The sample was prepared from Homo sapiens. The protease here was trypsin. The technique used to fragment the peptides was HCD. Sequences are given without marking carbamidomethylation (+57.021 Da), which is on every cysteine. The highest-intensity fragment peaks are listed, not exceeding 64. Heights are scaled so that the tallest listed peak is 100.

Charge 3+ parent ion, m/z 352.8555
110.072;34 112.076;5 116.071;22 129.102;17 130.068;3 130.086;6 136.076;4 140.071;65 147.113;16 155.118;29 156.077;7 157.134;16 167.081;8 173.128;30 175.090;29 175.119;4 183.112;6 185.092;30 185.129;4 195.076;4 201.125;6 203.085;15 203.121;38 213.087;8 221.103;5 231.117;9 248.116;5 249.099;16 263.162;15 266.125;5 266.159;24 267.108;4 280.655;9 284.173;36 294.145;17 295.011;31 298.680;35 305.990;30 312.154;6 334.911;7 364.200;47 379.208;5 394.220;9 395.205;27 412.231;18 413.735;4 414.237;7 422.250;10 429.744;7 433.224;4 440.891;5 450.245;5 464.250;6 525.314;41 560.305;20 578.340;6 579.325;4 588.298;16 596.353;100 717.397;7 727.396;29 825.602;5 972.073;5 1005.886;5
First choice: ETVMALQHK
Assignment confidence: 0.99
Modified residues: none; Error: +1.2 ppm; Share of listed intensity explained: 59%; Precursor neutral mass: 1055.545 Da; Order not shown by the fragments: E1-T2
Peaks accounted for: 110.072 immonium H | 129.102 y1-H2O | 130.086 y1-NH3 | 147.113 y1 | 157.134 internal-AL-CO | 173.128 internal-TV-CO | 175.090 internal-MA-CO | 183.112 internal-TV-H2O | 185.129 internal-AL | 201.125 internal-TV | 203.085 internal-MA | 203.121 internal-VM-CO | 213.087 b2-H2O | 231.117 internal-VM | 263.162 y4++ | 266.125 internal-QH | 284.173 y2 | 298.680 y5++ | 312.154 b3-H2O | 364.200 y6++ | 379.208 internal-LQH | 394.220 y3-H2O | 395.205 y3-NH3 | 412.231 y3 | 413.735 y7++ | 450.245 internal-ALQH | 525.314 y4 | 579.325 y5-NH3 | 596.353 y5 | 727.396 y6